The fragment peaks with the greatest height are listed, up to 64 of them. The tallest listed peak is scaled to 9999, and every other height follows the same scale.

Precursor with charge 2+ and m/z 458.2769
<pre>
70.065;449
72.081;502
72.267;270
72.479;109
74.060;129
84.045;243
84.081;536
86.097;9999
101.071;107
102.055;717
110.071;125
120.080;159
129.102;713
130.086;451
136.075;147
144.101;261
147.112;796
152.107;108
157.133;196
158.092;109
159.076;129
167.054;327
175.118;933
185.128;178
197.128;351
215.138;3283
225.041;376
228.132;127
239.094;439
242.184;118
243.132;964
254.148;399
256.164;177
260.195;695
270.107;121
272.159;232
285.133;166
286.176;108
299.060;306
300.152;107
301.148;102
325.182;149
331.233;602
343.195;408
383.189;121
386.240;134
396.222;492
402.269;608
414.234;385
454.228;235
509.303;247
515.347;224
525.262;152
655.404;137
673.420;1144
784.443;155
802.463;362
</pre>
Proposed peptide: LEGTLAALK (prob. 0.99)
Modifications: none; Molecular formula: C41H74N10O13; Calculated mass: 914.5437 Da; Bond coverage: 8 of 8; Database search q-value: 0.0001; Source protein: DUF4398 domain-containing protein (NITMOv2_0279, A0A0K2G6Y9); Residues: 55-63; Species: Nitrospira moscoviensis; Order not fixed by the main ion series: none
Peak annotations:
<pre>
70.065;449 <?>
72.081;502 <?>
72.267;270 <?>
72.479;109 <?>
74.060;129 <T immonium>
84.045;243 <E-H2O immonium>
84.081;536 <K-NH3 immonium>
86.097;9999 <L/I immonium>
101.071;107 <?>
102.055;717 <E immonium>
110.071;125 <?>
120.080;159 <?>
129.102;713 <y1-H2O>
130.086;451 <y1-NH3>
136.075;147 <?>
144.101;261 <?>
147.112;796 <y1>
152.107;108 <?>
157.133;196 <internal-LA-CO>
158.092;109 <?>
159.076;129 <internal-GT>
167.054;327 <?>
175.118;933 <?>
185.128;178 <internal-LA>
197.128;351 <?>
215.138;3283 <a2>
225.041;376 <?>
228.132;127 <?>
239.094;439 <?>
242.184;118 <y2-H2O>
243.132;964 <b2>
254.148;399 <?>
256.164;177 <internal-LAA>
260.195;695 <y2>
270.107;121 <?>
272.159;232 <a3>
285.133;166 <?>
286.176;108 <internal-TLA>
299.060;306 <?>
300.152;107 <b3>
301.148;102 <?>
325.182;149 <?>
331.233;602 <y3>
343.195;408 <internal-GTLA>
383.189;121 <b4-H2O>
386.240;134 <?>
396.222;492 <?>
402.269;608 <y4>
414.234;385 <?>
454.228;235 <?>
509.303;247 <?>
515.347;224 <y5>
525.262;152 <?>
655.404;137 <y7-H2O>
673.420;1144 <y7>
784.443;155 <?>
802.463;362 <y8>
</pre>

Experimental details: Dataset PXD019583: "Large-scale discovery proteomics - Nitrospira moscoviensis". Sample origin: Nitrospira moscoviensis. Cleaved with trypsin. MS/MS acquired on Q Exactive.